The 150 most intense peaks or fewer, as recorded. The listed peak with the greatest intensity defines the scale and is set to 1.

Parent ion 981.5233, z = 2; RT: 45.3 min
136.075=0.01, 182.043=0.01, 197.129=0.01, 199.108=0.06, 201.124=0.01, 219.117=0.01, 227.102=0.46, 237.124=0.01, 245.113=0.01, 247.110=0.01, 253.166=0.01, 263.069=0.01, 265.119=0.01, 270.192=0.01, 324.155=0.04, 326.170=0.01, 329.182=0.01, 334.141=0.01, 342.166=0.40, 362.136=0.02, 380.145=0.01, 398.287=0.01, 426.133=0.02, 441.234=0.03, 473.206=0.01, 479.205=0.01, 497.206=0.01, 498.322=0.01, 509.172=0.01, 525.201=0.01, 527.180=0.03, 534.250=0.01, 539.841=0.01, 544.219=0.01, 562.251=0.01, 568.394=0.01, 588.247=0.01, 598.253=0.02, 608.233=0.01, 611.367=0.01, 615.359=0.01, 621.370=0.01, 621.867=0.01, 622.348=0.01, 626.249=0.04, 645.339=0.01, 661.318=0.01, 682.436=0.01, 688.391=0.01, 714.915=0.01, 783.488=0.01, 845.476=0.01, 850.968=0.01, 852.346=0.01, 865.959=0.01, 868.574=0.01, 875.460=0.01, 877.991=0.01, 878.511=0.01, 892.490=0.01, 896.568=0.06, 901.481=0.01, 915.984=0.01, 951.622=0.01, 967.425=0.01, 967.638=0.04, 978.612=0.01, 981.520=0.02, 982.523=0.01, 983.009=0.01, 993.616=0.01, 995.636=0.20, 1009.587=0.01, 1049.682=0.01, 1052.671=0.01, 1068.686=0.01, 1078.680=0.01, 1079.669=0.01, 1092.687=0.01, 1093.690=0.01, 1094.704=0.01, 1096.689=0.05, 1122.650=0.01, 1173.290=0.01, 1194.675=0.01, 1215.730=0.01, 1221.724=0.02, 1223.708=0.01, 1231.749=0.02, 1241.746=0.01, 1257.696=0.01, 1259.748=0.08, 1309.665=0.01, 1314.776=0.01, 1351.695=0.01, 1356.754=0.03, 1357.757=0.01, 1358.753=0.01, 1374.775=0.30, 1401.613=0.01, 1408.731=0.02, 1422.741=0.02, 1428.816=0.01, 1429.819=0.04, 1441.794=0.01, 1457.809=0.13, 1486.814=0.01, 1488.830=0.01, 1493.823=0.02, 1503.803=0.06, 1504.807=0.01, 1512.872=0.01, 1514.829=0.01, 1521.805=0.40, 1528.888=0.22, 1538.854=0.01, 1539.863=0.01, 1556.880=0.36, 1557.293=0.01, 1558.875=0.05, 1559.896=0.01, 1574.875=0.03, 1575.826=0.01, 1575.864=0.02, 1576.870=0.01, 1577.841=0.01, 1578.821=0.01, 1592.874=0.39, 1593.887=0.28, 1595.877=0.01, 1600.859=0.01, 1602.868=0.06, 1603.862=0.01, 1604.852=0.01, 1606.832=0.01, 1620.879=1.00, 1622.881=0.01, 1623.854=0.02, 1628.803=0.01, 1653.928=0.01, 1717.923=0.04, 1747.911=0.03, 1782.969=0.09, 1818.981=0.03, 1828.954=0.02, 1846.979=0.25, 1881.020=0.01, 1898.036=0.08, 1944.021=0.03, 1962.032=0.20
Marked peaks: 245.113 -> y2 +EP, 342.166 -> y3 +P, 441.234 -> y4 +V, 270.192 -> b2 +LR, 398.287 -> b3 +K, 568.394 -> b5 +GI, 682.436 -> b6 +N, 783.488 -> b7 +T, 896.568 -> b8 +L, 995.636 -> b9 +V, 498.322 -> b9(2+), 1096.689 -> b10 +T, 1259.748 -> b11 +Y, 1374.775 -> b12 +D, 1521.805 -> b13 +M(+15.99), 1620.879 -> b14 +V, 1717.923 -> b15 +P, 1846.979 -> b16 +E, 227.102 -> y2-H2O, 324.155 -> y3-H2O, 915.984 -> y16-H2O(2+), 253.166 -> b2-NH3, 978.612 -> b9-NH3, 1078.680 -> b10-H2O, 1079.669 -> b10-NH3, 539.841 -> b10-H2O(2+), 1241.746 -> b11-H2O, 621.370 -> b11-H2O(2+), 621.867 -> b11-NH3(2+), 1356.754 -> b12-H2O, 1457.809 -> b13-CH4SO, 1503.803 -> b13-H2O, 1556.880 -> b14-CH4SO, 1602.868 -> b14-H2O, 1653.928 -> b15-CH4SO, 1782.969 -> b16-CH4SO, 1828.954 -> b16-H2O, 868.574 -> a8, 967.638 -> a9, 1068.686 -> a10, 1231.749 -> a11, 1493.823 -> a13, 1592.874 -> a14, 1818.981 -> a16, 981.520 -> prec(2+), 1962.032 -> prec, 197.129 -> int. VP, 201.124 -> int. VT, 219.117 -> int. M(+15.99)V-CO, 237.124 -> int. TY-CO, 247.110 -> int. M(+15.99)V, 263.069 -> int. DM(+15.99), 265.119 -> int. TY, 326.170 -> int. VPE, 329.182 -> int. INT, 362.136 -> int. DM(+15.99)V, 380.145 -> int. TYD, 426.133 -> int. YDM(+15.99), 473.206 -> int. M(+15.99)VPE, 525.201 -> int. YDM(+15.99)V, 527.180 -> int. TYDM(+15.99), 136.075 -> Y immonium, 1357.757 -> b12-H2O 13C, 1504.807 -> b13-H2O 13C, 1593.887 -> a14 13C, 1603.862 -> b14-H2O 13C, 1604.852 -> b14-H2O 13C2
First choice: LRKGINTLVTYDM(+15.99)VPEP (secure, 99%)
Elemental formula: C87H144N22O27S | Calculated mass: 1961.0292 Da | Precursor mass error: +1.5 ppm | Matched intensity: 83% | Organism: Homo sapiens | Order not fixed by the main ion series: L1-R2, G4-I5

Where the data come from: Biological source: Homo sapiens. Sample conditions: strain: C1R.B*07:02; material: B-lymphoblastoid cells; genotype: transfected with HLA-B*07:02; treatment: uninfected; extract: HLA class I peptides immunopurified with W6/32 antibody; fraction: pool 5. These peptides were analyzed without prior protease digestion. MS used: Q Exactive.